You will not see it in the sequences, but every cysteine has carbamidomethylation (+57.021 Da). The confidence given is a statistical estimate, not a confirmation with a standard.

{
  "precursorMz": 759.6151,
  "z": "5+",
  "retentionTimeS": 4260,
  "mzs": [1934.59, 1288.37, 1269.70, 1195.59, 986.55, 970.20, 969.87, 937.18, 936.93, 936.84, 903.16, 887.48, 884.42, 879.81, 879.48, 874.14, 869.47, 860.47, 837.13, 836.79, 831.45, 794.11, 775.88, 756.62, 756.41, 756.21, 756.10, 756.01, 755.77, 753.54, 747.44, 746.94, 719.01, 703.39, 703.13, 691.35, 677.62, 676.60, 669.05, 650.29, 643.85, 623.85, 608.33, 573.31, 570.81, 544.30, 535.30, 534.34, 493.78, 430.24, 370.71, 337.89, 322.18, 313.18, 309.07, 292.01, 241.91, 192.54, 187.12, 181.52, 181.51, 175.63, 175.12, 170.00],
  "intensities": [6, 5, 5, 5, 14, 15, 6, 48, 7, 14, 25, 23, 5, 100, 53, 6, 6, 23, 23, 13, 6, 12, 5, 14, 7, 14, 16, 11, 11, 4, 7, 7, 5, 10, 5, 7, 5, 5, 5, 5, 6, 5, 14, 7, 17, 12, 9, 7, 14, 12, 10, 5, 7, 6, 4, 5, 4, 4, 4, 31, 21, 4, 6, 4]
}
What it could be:
  ELRFPPFVTAGAQDFIAAALADRPGDRPTALQLLR [90%]
PTMs: none
Formula: C172H273N49O48
Precursor error: -1.0 ppm
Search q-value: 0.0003
Protein: Protein kinase domain-containing protein (CHLRE_04g228800v5, A0A2K3DUV0)
Organism: Chlamydomonas reinhardtii
Interpreted peaks: 879.81 = y25+++ 13C | 879.48 = y25+++ | 903.16 = y26+++ | 860.47 = y24+++ | 837.13 = y23+++ 13C | 887.48 = b7 | 570.81 = b10-H2O++ | 756.10 = y21+++ 13C | 970.20 = y28+++ 13C | 493.78 = b8++ | 756.62 = p-NH3^5 13C2 | 756.21 = p-NH3^5 | 608.33 = b11++ | 986.55 = b8 | 936.84 = y27+++ | 836.79 = y23+++ | 794.11 = y22+++ | 544.30 = b9++ | 755.77 = y21+++ | 756.01 = p-H2O^5 | 370.71 = b6++ | 535.30 = b9-H2O++ | 747.44 = y13++ 13C | 746.94 = y13++ | 534.34 = y9++ | 756.41 = p-NH3^5 13C | 322.18 = b5++ | 175.12 = y1 | 831.45 = y15-NH3++ | 969.87 = y28+++ | 643.85 = b12++ | 313.18 = b5-H2O++ | 869.47 = b7-H2O | 669.05 = y19+++

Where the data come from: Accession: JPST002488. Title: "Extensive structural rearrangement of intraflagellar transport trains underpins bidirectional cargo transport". Sample origin: Chlamydomonas reinhardtii. Recorded for this sample: strain: CC-4422 (dhc1b-3, mt+); genotype: dhc1b-3 temperature-sensitive dynein-2 heavy chain mutant; material: cilia; treatment: 34 °C for 10 hours, in situ DSSO cross-linking; medium: Tris-acetate-phosphate (TAP); extract: DSSO cross-linked peptides, size exclusion chromatography fraction; fraction: SEC B2. Peptides were generated by digestion with trypsin. The instrument used was Orbitrap Eclipse.